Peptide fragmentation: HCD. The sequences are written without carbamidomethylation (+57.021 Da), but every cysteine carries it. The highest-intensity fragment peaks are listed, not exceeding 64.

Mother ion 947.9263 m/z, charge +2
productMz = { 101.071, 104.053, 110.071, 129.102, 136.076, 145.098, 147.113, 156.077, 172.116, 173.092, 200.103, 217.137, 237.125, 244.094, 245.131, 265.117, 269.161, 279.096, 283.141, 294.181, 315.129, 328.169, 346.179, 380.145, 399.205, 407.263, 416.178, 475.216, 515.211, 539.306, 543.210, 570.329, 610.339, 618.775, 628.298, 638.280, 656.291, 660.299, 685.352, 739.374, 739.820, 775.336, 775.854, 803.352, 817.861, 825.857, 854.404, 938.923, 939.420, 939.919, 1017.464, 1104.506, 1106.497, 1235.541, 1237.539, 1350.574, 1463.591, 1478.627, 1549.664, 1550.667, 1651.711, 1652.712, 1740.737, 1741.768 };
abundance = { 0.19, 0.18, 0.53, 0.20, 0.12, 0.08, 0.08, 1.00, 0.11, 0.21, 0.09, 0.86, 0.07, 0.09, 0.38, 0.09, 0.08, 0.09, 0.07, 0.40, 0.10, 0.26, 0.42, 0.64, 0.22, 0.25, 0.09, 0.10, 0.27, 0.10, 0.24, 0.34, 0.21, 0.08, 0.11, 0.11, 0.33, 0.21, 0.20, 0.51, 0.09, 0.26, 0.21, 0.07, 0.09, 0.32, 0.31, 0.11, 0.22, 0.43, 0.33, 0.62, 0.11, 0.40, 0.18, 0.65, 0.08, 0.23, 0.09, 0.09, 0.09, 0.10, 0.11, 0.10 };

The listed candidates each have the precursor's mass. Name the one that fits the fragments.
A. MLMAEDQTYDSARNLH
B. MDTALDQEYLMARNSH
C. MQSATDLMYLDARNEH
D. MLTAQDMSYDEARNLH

Candidate D.

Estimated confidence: almost certain
Labelled peaks: imm(Q) (101.071), imm(M) (104.053), imm(H) (110.071), imm(Y) (136.076), int(TA-CO) (145.098), y1 (156.077), int(TA) (173.092), int(AQ) (200.103), a2 (217.137), int(QD) (244.094), b2 (245.131), y2 (269.161), int(YD) (279.096), int(AQD) (315.129), b3-H2O (328.169), b3 (346.179), b4-H2O (399.205), int(TAQD) (416.178), y4 (539.306), y5 (610.339), b6 (660.299), y6 (739.374), y12²⁺ (739.820), y13²⁺ (775.336), y14²⁺ (825.857), y7 (854.404), precursor-H2O²⁺ (938.923), precursor-NH3²⁺ (939.420), precursor-NH3²⁺ isotope (939.919), y8 (1017.464), y9 (1104.506), y10 (1235.541), y11 (1350.574), y12 (1478.627), y13 (1549.664), y13 isotope (1550.667)